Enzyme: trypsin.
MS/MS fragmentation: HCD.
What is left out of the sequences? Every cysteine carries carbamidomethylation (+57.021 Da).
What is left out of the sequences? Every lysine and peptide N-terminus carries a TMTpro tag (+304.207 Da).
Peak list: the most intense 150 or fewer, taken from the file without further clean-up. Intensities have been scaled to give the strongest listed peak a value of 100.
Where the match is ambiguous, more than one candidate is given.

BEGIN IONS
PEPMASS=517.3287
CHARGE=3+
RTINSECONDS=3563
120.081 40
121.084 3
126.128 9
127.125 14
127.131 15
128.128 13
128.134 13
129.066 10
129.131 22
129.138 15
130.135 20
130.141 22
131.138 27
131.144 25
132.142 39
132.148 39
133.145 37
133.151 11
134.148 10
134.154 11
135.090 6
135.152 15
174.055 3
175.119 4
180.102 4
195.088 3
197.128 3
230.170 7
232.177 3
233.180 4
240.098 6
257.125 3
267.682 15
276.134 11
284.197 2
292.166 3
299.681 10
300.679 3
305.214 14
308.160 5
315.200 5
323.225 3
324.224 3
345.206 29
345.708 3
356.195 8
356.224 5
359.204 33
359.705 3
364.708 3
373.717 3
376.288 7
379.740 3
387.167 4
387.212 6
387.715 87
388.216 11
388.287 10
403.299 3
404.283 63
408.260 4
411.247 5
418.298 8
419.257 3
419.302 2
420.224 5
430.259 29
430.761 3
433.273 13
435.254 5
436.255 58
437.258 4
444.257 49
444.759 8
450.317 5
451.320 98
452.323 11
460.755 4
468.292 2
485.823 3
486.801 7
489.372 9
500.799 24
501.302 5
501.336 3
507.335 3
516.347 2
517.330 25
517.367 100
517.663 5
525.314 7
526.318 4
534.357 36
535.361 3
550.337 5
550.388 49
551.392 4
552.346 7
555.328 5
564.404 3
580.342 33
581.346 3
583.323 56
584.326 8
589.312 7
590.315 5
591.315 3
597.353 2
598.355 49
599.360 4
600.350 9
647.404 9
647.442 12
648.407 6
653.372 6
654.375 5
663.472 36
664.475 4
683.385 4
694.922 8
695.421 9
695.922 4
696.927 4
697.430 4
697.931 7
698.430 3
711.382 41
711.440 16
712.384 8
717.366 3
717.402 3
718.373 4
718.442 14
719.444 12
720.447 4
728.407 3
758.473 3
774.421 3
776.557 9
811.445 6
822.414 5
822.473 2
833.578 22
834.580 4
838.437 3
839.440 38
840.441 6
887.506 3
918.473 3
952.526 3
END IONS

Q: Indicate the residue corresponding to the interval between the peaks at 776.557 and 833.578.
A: The gap equals 57.021 and corresponds to glycine (G), which has a residue mass of 57.021.

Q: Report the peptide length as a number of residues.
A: Its length is 8 residues.

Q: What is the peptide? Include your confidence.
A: {"QFHGLLVK": "99%"}

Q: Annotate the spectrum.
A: 451.320 [y1 +K] | 550.388 [y2 +V] | 663.472 [y3 +L] | 776.557 [y4 +L] | 833.578 [y5 +G] | 485.823 [y6 2+ +H] | 433.273 [b1 +Q] | 580.342 [b2 +F] | 717.402 [b3 +H] | 359.204 [b3 2+] | 774.421 [b4 +G] | 387.715 [b4 2+] | 887.506 [b5 +L] | 444.257 [b5 2+] | 500.799 [b6 2+ +L] | 550.337 [b7 2+ +V] | 435.254 [b5-H2O 2+] | 552.346 [a2] | 517.330 [precursor 3+] | 284.197 [internal-GLL] | 120.081 [F immonium] | 305.214 [intact tag] | 126.128 [reporter ion] | 127.125 [reporter ion] | 127.131 [reporter ion] | 128.128 [reporter ion] | 128.134 [reporter ion] | 129.131 [reporter ion] | 129.138 [reporter ion] | 130.135 [reporter ion] | 130.141 [reporter ion] | 131.138 [reporter ion] | 131.144 [reporter ion] | 132.142 [reporter ion] | 132.148 [reporter ion] | 133.145 [reporter ion] | 133.151 [reporter ion] | 134.148 [reporter ion] | 134.154 [reporter ion] | 135.152 [reporter ion] | 121.084 [F immonium isotope] | 359.705 [b3 2+ isotope] | 388.216 [b4 2+ isotope] | 444.759 [b5 2+ isotope] | 452.323 [y1 isotope] | 501.302 [b6 2+ isotope] | 517.663 [precursor 3+ isotope] | 551.392 [y2 isotope] | 581.346 [b2 isotope] | 664.475 [y3 isotope] | 834.580 [y5 isotope]

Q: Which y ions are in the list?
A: y1, y2, y3, y4, y5 and y6.